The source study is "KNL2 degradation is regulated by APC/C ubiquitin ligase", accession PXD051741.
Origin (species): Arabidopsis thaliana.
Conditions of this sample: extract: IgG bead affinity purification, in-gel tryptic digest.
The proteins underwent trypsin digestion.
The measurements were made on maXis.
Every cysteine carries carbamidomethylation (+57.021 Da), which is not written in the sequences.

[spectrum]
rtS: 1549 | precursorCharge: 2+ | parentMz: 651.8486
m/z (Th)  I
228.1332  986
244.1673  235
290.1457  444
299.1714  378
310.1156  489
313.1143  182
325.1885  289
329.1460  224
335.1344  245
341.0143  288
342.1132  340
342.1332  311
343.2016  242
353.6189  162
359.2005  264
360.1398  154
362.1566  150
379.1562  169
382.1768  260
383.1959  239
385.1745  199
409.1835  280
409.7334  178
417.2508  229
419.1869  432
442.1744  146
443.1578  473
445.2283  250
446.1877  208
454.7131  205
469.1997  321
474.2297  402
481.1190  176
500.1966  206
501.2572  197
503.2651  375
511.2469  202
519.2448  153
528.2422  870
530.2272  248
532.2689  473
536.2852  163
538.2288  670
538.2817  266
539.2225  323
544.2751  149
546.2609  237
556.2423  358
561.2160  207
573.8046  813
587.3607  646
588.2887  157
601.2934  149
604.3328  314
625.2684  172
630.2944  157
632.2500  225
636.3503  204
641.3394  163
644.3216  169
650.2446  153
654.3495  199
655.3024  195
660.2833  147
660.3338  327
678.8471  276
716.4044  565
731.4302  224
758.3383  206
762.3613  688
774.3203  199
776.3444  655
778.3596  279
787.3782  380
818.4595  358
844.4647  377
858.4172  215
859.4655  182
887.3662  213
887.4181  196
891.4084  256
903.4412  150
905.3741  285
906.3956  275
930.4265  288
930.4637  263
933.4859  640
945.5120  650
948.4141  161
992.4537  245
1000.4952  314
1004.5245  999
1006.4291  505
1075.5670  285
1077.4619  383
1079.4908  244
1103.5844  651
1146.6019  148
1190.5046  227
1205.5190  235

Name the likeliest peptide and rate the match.
GVAAADSKDDLLK
Certainty: very strong, 99%

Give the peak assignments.
228.13: b3; 299.17: b4; 409.73: y7²⁺; 538.28: y10²⁺; 573.80: y11²⁺; 731.43: y6; 818.46: y7; 930.43: b10; 933.49: y8; 1004.52: y9; 1075.57: y10; 1146.60: y11

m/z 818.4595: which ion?
Assignment for m/z 818.4595: y7, i.e. the last 7 residues (SKDDLLK), charge 1+.

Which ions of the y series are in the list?
y6, y7, y8, y9, y10 and y11.

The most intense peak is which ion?
The peak at m/z 1004.5245 is y9: the last 9 residues (ADSKDDLLK), charge 1+.